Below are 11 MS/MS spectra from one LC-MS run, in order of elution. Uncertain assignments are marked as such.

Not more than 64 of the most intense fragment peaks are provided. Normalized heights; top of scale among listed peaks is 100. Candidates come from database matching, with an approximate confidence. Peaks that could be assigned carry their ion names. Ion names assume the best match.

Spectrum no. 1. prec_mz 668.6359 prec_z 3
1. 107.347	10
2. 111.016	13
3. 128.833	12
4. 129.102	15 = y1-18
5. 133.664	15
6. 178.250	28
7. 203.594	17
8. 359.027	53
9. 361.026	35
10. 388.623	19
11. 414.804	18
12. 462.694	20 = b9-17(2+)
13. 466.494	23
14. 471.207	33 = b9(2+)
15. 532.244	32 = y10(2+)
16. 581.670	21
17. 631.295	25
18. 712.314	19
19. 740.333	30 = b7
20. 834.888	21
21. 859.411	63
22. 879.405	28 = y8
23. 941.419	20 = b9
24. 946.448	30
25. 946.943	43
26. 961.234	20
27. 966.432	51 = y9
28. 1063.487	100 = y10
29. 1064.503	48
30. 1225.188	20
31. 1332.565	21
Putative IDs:
* HNVSTSNNSPSTDNDSISK | 60%
* another sequence or form | 40%

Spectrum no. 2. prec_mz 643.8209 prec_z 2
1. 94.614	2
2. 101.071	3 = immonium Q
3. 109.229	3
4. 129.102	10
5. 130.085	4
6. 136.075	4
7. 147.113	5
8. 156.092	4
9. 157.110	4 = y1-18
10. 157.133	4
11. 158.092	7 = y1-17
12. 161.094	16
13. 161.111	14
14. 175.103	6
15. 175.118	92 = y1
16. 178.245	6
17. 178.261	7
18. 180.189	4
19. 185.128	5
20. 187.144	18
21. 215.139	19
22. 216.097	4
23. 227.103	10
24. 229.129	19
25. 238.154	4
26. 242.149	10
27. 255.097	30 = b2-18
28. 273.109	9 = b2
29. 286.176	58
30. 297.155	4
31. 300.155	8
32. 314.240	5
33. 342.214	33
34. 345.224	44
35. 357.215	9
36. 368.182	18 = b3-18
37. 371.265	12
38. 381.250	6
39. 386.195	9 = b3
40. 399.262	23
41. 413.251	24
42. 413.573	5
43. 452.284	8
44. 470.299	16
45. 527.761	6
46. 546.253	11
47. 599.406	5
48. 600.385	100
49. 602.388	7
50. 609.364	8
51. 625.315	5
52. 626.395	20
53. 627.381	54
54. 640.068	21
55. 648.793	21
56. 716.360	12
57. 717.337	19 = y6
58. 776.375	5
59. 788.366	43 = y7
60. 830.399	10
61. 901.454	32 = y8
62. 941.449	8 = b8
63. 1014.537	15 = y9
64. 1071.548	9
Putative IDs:
* (+42.01)-TEILANEQGNR | 70%
* another sequence or form | 30%

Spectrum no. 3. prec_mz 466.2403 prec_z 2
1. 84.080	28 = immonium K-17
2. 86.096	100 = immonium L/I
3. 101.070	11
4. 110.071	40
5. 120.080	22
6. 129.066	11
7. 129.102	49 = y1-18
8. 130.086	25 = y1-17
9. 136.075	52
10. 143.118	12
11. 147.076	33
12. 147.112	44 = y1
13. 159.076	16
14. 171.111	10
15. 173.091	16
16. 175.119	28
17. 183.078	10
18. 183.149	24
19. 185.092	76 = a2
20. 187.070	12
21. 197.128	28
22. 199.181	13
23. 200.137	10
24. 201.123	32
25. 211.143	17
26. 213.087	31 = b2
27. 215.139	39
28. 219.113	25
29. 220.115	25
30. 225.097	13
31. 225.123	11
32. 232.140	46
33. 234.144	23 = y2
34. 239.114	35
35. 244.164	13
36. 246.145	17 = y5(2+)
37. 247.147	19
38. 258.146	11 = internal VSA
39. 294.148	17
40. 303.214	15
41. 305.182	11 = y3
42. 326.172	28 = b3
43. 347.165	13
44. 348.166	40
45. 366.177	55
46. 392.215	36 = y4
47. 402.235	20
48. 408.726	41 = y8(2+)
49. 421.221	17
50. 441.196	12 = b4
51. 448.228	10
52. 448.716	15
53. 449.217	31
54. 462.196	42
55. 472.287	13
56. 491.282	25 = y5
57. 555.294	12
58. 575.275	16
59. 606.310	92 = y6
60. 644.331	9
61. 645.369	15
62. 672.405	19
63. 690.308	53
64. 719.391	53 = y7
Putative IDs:
* DPLDVSASK | 99%
Monoisotopic mass: 930.4658 Da
Bond coverage: 8 of 8

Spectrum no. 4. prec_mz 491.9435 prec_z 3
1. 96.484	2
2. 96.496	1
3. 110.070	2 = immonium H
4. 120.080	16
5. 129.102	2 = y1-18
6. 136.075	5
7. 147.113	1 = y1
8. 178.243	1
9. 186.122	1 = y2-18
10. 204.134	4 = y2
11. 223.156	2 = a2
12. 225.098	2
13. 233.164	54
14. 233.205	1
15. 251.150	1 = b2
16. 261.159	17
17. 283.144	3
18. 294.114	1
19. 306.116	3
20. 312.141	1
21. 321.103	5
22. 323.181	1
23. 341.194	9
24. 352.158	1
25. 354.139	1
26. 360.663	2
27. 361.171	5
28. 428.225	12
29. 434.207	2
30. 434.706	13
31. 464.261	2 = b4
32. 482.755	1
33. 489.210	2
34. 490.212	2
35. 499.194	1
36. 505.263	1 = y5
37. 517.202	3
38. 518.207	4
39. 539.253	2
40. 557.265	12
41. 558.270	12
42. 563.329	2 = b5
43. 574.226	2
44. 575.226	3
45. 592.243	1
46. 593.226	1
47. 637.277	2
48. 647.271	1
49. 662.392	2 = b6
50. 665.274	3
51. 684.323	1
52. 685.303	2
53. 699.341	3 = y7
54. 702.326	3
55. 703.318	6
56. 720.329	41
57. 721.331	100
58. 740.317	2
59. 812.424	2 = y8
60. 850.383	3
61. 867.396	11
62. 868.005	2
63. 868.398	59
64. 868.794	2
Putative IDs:
* HINVVVIGHVDSGK | 75%
* another sequence or form | 25%

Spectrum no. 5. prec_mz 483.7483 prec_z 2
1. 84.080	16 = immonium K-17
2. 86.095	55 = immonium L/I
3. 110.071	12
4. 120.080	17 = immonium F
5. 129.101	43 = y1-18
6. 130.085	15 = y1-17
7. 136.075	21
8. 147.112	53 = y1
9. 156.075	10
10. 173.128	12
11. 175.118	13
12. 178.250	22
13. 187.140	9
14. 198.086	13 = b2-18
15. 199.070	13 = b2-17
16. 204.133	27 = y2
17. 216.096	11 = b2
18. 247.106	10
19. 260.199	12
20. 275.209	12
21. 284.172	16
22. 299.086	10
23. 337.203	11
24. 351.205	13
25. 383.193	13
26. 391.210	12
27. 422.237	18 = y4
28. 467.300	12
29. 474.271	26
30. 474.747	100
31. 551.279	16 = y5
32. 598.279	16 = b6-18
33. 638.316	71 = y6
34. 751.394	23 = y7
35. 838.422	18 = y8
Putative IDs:
* QSISEAFGK | 99%
Monoisotopic mass: 965.4818 Da
Bond coverage: 7 of 8

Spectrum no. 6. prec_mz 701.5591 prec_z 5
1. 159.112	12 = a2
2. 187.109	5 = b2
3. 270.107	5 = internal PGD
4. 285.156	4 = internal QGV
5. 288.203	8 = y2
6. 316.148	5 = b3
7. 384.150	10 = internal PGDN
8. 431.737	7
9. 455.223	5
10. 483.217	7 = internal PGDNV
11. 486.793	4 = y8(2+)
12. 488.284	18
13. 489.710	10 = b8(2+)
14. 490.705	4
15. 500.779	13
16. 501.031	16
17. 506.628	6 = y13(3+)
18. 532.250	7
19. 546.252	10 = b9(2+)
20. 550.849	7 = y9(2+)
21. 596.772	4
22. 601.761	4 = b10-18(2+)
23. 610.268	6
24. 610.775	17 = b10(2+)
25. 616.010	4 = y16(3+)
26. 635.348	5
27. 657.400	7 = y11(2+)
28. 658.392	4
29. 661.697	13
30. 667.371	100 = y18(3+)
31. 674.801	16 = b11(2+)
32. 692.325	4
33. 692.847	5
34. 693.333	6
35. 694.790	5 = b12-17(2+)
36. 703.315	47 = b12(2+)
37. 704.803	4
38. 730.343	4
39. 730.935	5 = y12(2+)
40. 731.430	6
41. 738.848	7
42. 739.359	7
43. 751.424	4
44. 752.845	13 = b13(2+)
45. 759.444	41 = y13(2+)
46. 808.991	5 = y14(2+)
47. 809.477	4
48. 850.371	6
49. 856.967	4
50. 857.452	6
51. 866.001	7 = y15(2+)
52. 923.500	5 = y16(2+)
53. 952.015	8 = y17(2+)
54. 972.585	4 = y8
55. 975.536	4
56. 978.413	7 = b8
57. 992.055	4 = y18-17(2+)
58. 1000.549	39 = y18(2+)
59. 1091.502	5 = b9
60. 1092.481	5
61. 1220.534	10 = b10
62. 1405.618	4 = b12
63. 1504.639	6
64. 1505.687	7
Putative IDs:
* SVEMHHEQLEQGVPGDNVGFNVKNVSVK(+28.03)EIR | 65%
* another sequence or form | 35%

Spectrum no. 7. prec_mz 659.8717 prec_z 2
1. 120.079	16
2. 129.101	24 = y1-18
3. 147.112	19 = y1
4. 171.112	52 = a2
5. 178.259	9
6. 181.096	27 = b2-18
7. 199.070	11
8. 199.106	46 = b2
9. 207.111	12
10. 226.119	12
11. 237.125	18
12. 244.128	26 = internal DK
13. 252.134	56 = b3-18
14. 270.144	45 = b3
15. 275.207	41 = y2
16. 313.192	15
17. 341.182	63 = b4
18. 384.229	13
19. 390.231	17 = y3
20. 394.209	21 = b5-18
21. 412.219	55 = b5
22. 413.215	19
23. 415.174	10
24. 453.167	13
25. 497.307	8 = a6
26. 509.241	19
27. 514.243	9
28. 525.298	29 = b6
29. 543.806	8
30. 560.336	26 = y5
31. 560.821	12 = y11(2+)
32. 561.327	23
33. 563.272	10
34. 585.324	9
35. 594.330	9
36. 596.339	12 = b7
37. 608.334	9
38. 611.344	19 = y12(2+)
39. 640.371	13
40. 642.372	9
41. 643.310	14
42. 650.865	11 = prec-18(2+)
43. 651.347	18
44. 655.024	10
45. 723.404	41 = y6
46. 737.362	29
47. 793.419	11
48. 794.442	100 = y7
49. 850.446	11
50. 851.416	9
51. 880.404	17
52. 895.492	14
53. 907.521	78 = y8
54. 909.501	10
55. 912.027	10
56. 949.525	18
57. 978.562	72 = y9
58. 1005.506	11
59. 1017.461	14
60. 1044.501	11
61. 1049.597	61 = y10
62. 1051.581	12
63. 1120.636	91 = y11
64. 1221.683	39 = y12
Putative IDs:
* PTAAAIAYGLDKK | 99%
Monoisotopic mass: 1317.7293 Da
Bond coverage: 11 of 12

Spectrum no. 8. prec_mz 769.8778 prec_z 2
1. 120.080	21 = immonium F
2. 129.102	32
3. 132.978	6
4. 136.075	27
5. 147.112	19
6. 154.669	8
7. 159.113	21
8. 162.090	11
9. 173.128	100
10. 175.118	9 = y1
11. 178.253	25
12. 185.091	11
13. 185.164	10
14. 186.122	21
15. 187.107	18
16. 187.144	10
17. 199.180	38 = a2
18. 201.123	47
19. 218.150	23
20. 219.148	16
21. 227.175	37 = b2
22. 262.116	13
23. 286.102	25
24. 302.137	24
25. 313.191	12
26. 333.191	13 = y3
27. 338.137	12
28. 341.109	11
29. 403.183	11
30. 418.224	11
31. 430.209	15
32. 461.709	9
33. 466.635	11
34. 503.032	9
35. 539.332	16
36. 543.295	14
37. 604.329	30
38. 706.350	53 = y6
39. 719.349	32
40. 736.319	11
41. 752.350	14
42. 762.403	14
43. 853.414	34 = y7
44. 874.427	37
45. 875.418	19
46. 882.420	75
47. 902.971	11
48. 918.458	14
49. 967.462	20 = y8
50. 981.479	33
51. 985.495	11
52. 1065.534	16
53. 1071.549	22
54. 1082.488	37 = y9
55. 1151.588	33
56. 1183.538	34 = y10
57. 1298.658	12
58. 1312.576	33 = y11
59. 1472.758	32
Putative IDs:
* LLETN(+0.98)NFPEFTGR | 98%
Monoisotopic mass: 1537.7413 Da
Bond coverage: 8 of 12

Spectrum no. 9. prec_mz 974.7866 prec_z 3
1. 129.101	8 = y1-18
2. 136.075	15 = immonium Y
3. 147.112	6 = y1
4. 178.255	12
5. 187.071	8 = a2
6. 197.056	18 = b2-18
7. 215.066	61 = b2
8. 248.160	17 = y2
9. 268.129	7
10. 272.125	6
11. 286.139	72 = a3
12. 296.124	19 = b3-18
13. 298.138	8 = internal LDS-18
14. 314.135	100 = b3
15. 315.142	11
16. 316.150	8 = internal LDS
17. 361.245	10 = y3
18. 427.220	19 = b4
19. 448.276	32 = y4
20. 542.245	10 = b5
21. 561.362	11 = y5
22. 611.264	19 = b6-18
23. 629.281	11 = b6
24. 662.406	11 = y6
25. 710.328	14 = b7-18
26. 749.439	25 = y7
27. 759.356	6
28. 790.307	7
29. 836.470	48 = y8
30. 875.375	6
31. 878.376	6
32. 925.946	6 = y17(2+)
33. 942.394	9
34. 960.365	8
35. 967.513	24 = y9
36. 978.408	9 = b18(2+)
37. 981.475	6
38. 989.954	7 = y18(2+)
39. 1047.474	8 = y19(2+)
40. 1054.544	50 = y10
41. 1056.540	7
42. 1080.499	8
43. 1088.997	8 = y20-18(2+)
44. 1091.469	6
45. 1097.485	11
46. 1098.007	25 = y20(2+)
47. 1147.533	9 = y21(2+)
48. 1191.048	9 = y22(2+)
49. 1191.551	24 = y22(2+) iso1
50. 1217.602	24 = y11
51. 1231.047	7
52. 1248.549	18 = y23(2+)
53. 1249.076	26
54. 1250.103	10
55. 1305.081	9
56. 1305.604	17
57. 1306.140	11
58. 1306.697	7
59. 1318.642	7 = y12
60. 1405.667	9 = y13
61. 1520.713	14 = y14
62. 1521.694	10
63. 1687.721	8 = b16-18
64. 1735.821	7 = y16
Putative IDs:
* (+42.01)-DGVLDSVTDQDSKDSTYSMSSTLSLTK | 85%
* another sequence or form | 15%
Monoisotopic mass: 2921.3336 Da
Bond coverage: 24 of 26

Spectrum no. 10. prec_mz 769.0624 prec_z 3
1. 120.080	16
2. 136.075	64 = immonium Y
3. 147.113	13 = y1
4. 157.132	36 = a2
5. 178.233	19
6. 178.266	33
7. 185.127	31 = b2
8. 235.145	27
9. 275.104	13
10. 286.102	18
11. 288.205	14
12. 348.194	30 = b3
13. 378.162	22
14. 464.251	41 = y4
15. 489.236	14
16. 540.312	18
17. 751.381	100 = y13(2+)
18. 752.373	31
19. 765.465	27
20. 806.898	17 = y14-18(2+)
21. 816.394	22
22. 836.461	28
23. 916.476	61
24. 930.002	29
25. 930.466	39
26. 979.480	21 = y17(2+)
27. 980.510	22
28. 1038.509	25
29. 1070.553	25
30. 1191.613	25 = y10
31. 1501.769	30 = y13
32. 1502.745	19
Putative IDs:
* AIYVDLEPNVIDEVRN(+0.98)GPYK | 70%
* another sequence or form | 30%

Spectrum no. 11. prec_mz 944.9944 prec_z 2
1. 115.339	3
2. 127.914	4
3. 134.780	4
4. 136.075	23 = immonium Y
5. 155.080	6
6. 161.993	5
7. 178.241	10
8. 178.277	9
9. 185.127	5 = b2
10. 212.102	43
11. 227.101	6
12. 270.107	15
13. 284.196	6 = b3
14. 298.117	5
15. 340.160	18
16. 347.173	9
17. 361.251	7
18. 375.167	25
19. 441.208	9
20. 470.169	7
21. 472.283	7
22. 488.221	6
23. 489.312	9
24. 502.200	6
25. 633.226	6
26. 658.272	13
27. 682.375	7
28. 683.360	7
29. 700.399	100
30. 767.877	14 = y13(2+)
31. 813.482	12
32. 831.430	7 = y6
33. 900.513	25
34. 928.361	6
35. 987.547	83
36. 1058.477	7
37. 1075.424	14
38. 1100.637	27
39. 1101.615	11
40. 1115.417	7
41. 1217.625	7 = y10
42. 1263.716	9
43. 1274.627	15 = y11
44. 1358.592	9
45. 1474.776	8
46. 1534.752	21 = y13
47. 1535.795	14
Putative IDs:
* IAVAPYGGTLN(+0.98)ELWLDR | 85%
* another sequence or form | 15%
Monoisotopic mass: 1887.9731 Da
Bond coverage: 6 of 16

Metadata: Experimental condition: organism: Saccharomyces cerevisiae. Enzyme: trypsin. Fragmentation was carried out by HCD.